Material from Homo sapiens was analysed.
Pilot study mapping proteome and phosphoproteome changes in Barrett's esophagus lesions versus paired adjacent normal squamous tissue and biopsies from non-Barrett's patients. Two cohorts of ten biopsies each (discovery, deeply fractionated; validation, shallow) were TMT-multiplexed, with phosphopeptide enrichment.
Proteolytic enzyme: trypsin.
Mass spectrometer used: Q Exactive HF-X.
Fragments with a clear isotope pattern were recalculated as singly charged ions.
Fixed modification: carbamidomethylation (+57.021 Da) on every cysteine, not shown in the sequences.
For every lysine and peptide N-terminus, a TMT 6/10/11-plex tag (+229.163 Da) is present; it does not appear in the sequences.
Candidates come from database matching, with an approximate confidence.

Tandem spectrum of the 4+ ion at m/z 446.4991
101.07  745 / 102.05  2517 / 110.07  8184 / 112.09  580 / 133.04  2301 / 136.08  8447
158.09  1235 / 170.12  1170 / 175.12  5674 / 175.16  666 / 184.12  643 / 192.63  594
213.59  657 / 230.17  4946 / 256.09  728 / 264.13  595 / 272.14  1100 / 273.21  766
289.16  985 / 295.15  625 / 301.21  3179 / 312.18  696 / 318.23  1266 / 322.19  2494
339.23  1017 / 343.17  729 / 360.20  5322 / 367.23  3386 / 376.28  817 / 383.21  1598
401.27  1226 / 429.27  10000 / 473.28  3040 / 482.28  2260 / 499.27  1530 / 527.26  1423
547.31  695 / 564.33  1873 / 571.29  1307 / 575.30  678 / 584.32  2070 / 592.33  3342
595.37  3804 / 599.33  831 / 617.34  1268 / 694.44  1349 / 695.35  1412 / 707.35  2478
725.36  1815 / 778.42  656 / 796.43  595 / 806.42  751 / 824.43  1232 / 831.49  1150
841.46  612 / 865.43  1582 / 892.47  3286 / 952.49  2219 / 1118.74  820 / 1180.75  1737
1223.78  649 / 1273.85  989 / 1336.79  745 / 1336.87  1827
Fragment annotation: {"175.12": "y1 +R", "312.18": "y2 +H", "383.21": "y3 +A", "482.28": "y4 +V", "595.37": "y5 +L", "694.44": "y6 +V", "831.49": "y7 +H", "367.23": "b1 +H", "184.12": "b1^2+", "527.26": "b2 +C", "264.13": "b2^2+", "725.36": "b4 +PT", "824.43": "b5 +V", "952.49": "b6 +Q", "158.09": "y1-NH3", "295.15": "y2-NH3", "707.35": "b4-H2O", "806.42": "b5-H2O", "339.23": "a1", "499.27": "a2", "796.43": "a5", "101.07": "Imm-Q", "110.07": "Imm-H", "112.09": "Imm-R-NH3", "133.04": "Imm-C(cam)", "230.17": "tag ion"}
Sequence: HCPTVQHVLVAHR (very strong)
Modifications: only the fixed ones; Molecular formula: C75[13C]4H128N25[15N]O19S; Precursor mass error: -0.1 ppm; Bond coverage: 11 of 12; Protein's organism: Homo sapiens; Precursor neutral mass: 1781.967 Da; Residues the ladder does not order: P3-T4